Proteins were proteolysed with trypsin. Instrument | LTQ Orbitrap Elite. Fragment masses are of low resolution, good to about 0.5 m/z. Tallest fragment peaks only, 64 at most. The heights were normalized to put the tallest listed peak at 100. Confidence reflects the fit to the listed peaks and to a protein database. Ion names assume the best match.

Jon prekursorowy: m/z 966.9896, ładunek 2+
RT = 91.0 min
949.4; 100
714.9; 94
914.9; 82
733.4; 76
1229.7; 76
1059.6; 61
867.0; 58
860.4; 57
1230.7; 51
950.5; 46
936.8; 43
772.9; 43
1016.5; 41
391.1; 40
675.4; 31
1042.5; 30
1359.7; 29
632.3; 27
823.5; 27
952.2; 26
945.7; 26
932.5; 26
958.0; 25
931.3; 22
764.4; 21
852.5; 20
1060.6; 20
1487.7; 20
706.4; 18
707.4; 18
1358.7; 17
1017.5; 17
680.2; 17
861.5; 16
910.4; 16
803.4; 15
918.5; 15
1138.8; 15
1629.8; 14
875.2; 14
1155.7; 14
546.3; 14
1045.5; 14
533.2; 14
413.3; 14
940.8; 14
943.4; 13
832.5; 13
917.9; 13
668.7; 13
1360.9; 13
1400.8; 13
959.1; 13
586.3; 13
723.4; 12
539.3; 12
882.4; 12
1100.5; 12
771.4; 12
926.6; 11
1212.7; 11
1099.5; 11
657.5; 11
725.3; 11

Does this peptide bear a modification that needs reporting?
The answer is no.

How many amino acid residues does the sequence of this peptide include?
Length: 17 residues.

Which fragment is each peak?
y4 (546.3); y5 +E (675.4); y6 +K (803.4); y7 +G (860.4); y9 +QA (1059.6); y11 +GI (1229.7); y12 +E (1358.7); y13++ +W (772.9); y14++ +T (823.5); y15++ +S (867.0); y16++ +S (910.4); b15 (1629.8); y9-NH3 (1042.5); a13 (1359.7); prec-H2O++ (958.0); y7 isotope (861.5); y9 isotope (1060.6); y11 isotope (1230.7)

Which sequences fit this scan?
LSSTWEGIQAGKELEER
Confidence: secure

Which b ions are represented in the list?
b15.

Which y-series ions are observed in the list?
y4, y5, y6, y7, y9, y11, y12, y13, y14, y15 and y16.

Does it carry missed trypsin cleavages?
Cleavage was missed after K12, for a total of 1.